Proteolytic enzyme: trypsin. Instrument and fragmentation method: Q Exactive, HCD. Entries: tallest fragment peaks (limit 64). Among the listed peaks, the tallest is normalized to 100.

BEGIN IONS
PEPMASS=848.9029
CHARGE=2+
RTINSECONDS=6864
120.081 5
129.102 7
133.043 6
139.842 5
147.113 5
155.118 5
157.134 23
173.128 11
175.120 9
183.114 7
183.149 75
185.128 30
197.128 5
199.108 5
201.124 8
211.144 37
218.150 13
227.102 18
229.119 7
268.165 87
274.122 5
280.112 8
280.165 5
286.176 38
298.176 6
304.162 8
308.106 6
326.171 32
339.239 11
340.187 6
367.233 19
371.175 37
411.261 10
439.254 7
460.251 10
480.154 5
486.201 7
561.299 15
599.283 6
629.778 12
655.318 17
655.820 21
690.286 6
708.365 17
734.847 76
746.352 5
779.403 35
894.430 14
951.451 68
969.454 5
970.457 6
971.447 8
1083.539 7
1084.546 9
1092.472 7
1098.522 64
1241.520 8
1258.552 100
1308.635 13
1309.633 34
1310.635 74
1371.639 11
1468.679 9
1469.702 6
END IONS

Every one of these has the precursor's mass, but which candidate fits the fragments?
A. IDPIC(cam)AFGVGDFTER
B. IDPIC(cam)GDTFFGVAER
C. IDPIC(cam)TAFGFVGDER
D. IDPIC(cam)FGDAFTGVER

D, i.e. IDPIC(cam)FGDAFTGVER.

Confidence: 0.99
Peak identities:
120.081 → imm. F
133.043 → imm. C(cam)
175.120 → y1
183.149 → internal PI-CO
201.124 → a2
211.144 → internal PI
229.119 → b2
274.122 → internal IC(cam)
280.112 → internal C(cam)F-CO
298.176 → a3
304.162 → y2
308.106 → internal C(cam)F
326.171 → b3
371.175 → internal PIC(cam)
411.261 → a4
439.254 → b4
460.251 → y4
480.154 → internal C(cam)FGD
486.201 → internal DPIC(cam)
561.299 → y5
599.283 → b5
629.778 → y11^2
690.286 → internal PIC(cam)FGD
708.365 → y6
734.847 → y13^2
746.352 → b6
779.403 → y7
894.430 → y8
951.451 → y9
1098.522 → y10
1241.520 → y11-NH3
1258.552 → y11
1371.639 → y12
1468.679 → y13